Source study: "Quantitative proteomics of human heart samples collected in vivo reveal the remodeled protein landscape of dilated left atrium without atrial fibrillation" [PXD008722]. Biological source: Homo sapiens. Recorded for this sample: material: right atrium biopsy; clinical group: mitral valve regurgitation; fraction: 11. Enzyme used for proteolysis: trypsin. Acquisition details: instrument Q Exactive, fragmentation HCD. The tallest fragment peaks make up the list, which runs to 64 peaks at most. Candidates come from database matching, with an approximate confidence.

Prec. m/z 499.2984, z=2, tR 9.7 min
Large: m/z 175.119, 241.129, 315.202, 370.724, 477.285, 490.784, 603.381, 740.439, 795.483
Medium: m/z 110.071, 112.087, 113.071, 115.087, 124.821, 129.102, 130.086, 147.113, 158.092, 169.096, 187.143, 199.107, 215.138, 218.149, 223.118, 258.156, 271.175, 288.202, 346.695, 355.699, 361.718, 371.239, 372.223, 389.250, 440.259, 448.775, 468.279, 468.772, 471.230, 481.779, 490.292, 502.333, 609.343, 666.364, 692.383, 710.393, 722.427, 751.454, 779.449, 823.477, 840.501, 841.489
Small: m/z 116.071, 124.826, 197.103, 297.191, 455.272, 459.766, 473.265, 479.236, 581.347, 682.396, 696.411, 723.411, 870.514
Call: TRHTLTIR
Probability correct: 0.99
Alternative assignments: none found
Calculated mass: 996.5829 Da
Bond coverage: 7 of 7
Protein: Obscurin (OBSCN, Q5VST9)
Protein positions: 664-671
Organism: Homo sapiens
Observed mass: 996.582 Da
Residues whose order the peaks leave open: none
Peak annotations:
175.119 y1
288.202 y2
389.250 y3
502.333 y4
603.381 y5
740.439 y6
370.724 y6++
448.775 y7++
258.156 b2
609.343 b5
710.393 b6
355.699 b6++
823.477 b7
158.092 y1-NH3
271.175 y2-NH3
371.239 y3-H2O
372.223 y3-NH3
722.427 y6-H2O
723.411 y6-NH3
361.718 y6-H2O++
440.259 y7-NH3++
241.129 b2-NH3
479.236 b4-NH3
692.383 b6-H2O
346.695 b6-H2O++
581.347 a5
682.396 a6
795.483 a7
490.292 prec-H2O++
490.784 prec-NH3++
187.143 int. TL-CO
215.138 int. TL
110.071 Imm-H
112.087 Imm-R-NH3